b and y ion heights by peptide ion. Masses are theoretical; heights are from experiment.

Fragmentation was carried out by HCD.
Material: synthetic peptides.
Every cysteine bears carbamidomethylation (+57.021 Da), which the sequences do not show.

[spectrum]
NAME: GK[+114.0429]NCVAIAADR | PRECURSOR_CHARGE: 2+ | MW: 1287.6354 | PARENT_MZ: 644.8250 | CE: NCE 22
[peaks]
175.119:10 y1
290.146:10 y2
300.167:45 b2
361.183:20 y3
414.210:23 b3
432.220:71 y4
545.304:32 y5
574.240:11 b4
616.341:85 y6
673.309:30 b5
715.410:23 y7
744.346:21 b6
857.430:57 b7
875.440:42 y8
928.467:20 b8
989.483:100 y9
999.504:14 b9
1114.531:7 b10

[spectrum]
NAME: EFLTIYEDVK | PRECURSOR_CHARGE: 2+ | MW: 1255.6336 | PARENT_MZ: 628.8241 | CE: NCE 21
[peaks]
147.113:6 y1
246.181:8 y2
277.118:34 b2
361.208:5 y3
390.202:12 b3
434.227:7 y7(2+)
490.251:14 y4
490.769:12 y8(2+)
491.250:10 b4
564.303:2 y9(2+)
604.334:3 b5
653.314:100 y5
766.398:52 y6
767.397:12 b6
867.446:69 y7
980.530:33 y8
1011.467:1 b8

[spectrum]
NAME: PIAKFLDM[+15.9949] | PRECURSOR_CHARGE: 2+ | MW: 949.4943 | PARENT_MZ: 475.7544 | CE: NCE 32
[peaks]
166.053:79 y1
211.144:57 b2
281.080:56 y2
282.181:32 b3
335.718:4 b6(2+)
393.231:9 b7(2+)
394.164:21 y3
410.276:10 b4
541.233:30 y4
557.345:10 b5
669.328:22 y5
670.429:7 b6
740.365:100 y6
785.456:8 b7
853.449:52 y7

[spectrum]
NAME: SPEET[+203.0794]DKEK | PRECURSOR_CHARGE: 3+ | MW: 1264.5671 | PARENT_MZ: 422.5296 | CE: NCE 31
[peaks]
147.113:76 y1
185.092:100 b2
276.155:28 y2
314.135:27 b3
404.250:66 y3
443.177:20 b4

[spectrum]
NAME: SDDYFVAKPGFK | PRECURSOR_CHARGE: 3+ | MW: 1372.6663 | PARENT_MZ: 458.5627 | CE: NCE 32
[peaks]
147.113:6 y1
203.066:30 b2
224.631:2 y4(2+)
288.679:1 y5(2+)
294.181:5 y2
318.093:14 b3
324.197:2 y6(2+)
351.203:5 y3
373.732:9 y7(2+)
447.266:25 y8(2+)
448.255:100 y4
481.157:3 b4
528.797:11 y9(2+)
576.350:18 y5
586.311:11 y10(2+)
628.225:2 b5
643.824:7 y11(2+)
647.388:65 y6
746.456:54 y7
893.524:30 y8
1056.588:1 y9